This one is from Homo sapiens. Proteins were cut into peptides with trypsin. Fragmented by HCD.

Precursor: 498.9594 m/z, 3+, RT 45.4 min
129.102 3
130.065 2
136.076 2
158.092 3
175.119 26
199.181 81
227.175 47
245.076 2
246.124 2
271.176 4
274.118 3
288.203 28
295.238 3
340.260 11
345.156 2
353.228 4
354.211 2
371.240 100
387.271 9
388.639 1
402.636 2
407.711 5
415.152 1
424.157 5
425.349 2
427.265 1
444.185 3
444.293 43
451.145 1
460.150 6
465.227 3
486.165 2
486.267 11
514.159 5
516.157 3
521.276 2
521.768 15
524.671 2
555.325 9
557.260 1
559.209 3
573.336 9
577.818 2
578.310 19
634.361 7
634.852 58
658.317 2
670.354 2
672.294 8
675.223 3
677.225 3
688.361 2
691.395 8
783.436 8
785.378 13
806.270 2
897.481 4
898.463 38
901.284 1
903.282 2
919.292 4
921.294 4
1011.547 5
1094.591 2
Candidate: LLLLLN[Deamidated]RGDDPVR, confident
Mods: deamidation on N6
Chemical formula: C66H115N19O20
Monoisotopic mass: 1493.8566 Da
Error: -0.1 ppm
Explained intensity: 60%
From protein: NCK-interacting protein with SH3 domain (NCKIPSD, Q9NZQ3)
Taxon: Homo sapiens
Neutral mass: 1493.856 Da
Interpreted peaks: y_1+ at 175.119 | y_3+ at 371.240 | y_4+ at 486.267 | y_6+ at 658.317 | y_7++ at 407.711 | y_8++ at 465.227 | y_9++ at 521.768 | y_10++ at 578.310 | y_11++ at 634.852 | y_12++ at 691.395 | b_2+ at 227.175 | b_3+ at 340.260 | y_1-NH3+ at 158.092 | y_3-H2O+ at 353.228 | y_3-NH3+ at 354.211 | a_2+ at 199.181 | internal N[Deamidated]RGD at 444.185